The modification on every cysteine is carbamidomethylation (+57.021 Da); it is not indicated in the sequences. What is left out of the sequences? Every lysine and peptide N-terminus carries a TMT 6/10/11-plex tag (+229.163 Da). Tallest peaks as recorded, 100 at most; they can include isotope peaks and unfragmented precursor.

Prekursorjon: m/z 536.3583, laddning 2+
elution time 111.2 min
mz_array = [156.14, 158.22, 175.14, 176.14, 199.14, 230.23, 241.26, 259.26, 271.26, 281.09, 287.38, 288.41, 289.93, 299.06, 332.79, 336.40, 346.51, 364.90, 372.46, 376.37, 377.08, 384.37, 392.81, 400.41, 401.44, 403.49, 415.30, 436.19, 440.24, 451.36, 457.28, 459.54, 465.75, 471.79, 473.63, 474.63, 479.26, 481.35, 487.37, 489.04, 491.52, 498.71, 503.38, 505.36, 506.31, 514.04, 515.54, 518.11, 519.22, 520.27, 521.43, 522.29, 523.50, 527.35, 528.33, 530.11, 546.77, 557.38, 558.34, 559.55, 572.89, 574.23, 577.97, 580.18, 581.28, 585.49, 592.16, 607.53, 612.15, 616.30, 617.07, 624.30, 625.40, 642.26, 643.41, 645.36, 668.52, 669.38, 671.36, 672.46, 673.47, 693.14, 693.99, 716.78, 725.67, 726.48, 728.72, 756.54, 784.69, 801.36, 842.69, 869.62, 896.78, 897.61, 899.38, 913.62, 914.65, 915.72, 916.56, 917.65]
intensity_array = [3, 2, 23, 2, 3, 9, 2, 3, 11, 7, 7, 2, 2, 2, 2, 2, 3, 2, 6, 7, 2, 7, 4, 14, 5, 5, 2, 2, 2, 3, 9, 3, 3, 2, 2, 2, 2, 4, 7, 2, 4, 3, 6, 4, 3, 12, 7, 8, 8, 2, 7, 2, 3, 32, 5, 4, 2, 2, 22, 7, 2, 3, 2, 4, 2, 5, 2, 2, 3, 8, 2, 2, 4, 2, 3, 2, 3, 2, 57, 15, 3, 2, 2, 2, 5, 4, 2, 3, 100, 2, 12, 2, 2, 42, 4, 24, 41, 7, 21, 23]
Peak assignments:
175.14  y1 +R
585.49  y5
400.41  b2 +GL
487.37  b3 +S
558.34  b4 +A
671.36  b5 +L
784.69  b6 +L
897.61  b7 +L
271.26  y2-NH3
259.26  a1
527.35  parent-H2O++
Best hit: GLSALLLR
Posterior probability: 99%
Calculated monoisotopic mass: 1070.7015 Da | Error: +0.5 ppm | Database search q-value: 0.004 | Organism: Paratrimastix pyriformis | Order taken from the database: G1-L2

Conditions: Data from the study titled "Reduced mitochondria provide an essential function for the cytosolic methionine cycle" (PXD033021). Sample origin: Paratrimastix pyriformis. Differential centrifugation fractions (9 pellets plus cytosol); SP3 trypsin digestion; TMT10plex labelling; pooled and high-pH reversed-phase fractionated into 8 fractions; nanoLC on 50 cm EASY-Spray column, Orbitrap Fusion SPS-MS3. Conditions of this sample: material: cells; tmt channels: differential centrifugation subcellular fractions (LOPIT). enzyme=trypsin. The instrument in this experiment was Orbitrap Fusion; ions were fragmented by CID. Low-resolution MS/MS; allow 0.5 m/z on fragment masses.